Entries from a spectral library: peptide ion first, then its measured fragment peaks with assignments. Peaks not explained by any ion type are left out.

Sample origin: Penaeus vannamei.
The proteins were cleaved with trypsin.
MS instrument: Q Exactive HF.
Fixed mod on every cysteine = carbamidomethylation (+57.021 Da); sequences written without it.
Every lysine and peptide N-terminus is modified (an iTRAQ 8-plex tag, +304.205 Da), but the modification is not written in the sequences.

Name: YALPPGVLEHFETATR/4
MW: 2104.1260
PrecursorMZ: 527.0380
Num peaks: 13
110.071 321 imm. H
136.076 538 imm. Y
175.120 273 y1
254.150 231 int(PGV)
468.274 639 b1
539.311 999 b2
577.291 175 y5
652.395 330 b3
678.849 407 y12++
724.362 246 y6
727.376 212 y13++
861.423 268 y7
990.460 171 y8
P(correct): 0.99

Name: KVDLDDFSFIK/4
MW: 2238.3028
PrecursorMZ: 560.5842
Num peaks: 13
282.703 68 y2++
305.209 117 intact tag
369.258 143 b1++
418.792 122 b2++
451.315 999 y1
476.305 359 b3++
532.848 74 b4++
564.399 311 y2
590.361 214 b5++
647.874 728 b6++
721.409 189 b7++
755.919 519 b8-H2O++
764.924 193 b8++
P(correct): 0.99

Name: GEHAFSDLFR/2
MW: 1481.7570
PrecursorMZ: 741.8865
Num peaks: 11
110.071 735 imm. H
175.119 981 y1
362.232 379 b1
435.271 999 y3
463.281 182 a2
491.273 668 b2
524.753 494 b7++
628.336 259 b3
855.437 256 y7
992.491 358 y8
1048.496 287 b7
P(correct): 0.99